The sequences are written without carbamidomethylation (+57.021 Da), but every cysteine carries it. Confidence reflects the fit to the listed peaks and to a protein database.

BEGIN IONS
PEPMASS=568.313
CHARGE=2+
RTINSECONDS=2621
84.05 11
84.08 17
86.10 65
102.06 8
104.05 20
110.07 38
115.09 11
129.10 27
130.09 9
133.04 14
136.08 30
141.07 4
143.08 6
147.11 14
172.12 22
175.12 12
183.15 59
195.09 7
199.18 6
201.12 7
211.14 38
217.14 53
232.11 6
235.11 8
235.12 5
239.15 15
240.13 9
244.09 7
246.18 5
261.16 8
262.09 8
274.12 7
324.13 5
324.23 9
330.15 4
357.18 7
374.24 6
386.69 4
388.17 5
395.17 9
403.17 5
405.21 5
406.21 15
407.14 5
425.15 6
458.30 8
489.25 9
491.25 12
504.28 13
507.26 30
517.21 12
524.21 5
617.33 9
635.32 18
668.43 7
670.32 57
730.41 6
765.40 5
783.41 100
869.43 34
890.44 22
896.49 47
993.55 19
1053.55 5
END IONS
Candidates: {"AAPLLYTCVK": "confident, 99%"}
Chemical formula: C52H86N12O14S | Calculated mass: 1134.6107 Da | Matched intensity: 61% | Bonds covered: 8 of 9 | Residues whose order the peaks leave open: none
What each peak is: imm K-NH3 at 84.08, imm L/I at 86.10, a2 at 115.09, y1-H2O at 129.10, y1-NH3 at 130.09, imm C(cam) at 133.04, imm Y at 136.08, b2 at 143.08, y1 at 147.11, int PL-CO at 183.15, int PL at 211.14, b3 at 240.13, y2 at 246.18, int TC at 262.09, int PLL at 324.23, y3 at 406.21, int YTC-H2O at 407.14, int YTC at 425.15, y4-H2O at 489.25, y4 at 507.26, int YTCV at 524.21, y5 at 670.32, b7 at 730.41, y6-H2O at 765.40, y6 at 783.41, b8 at 890.44, y7 at 896.49, y8 at 993.55

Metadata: Experimental condition: organism: Treponema phagedenis; material: cell pellet. Enzymatic digestion was performed using trypsin. Spectrometer: Q Exactive.